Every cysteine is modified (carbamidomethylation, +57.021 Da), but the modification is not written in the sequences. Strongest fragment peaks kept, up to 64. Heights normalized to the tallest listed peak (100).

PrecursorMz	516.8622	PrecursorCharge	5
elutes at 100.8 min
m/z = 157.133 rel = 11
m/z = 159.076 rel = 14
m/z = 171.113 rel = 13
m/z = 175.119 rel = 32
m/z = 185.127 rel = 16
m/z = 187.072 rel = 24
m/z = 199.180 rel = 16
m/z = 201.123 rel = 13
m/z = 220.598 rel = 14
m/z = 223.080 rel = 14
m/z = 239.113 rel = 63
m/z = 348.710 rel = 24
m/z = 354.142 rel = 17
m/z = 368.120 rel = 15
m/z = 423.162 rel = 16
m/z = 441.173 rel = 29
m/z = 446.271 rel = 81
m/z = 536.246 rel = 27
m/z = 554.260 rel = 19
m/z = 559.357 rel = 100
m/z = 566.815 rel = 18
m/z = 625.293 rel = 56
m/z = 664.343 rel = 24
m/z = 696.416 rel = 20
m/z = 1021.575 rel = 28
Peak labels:
157.133 → int(IA-CO)
159.076 → int(AS)
171.113 → int(LG)
175.119 → y1
185.127 → int(IA)
187.072 → int(GE)
201.123 → int(SI)
239.113 → b2
348.710 → y6^2+
354.142 → b3
423.162 → b4-H2O
441.173 → b4
446.271 → y4
536.246 → b5-H2O
554.260 → b5
559.357 → y5
566.815 → y10-NH3^2+
625.293 → b6
696.416 → y6
1021.575 → y9
Top candidate: THDSIALGEDGPTHQPVEHIASLR [0.90]
Calculated monoisotopic mass: 2579.2728 Da; Precursor mass error: +0.7 ppm; Explained intensity: 88%; Bond coverage: 10 of 23; Neutral mass: 2579.275 Da; Termini: one end was not made by the enzyme; Residues whose order the peaks leave open: T1-H2, L7-Q15, P16-E18, A21-L23

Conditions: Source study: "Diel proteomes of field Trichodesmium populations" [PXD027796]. Sample conditions: organism: Trichodesmium; material: colonies of mixed morphology; setting: open ocean surface, subtropical Atlantic; extract: SDS protein extract, tryptic digest. Protease for the digest: trypsin. The measurements were made on Q Exactive HF.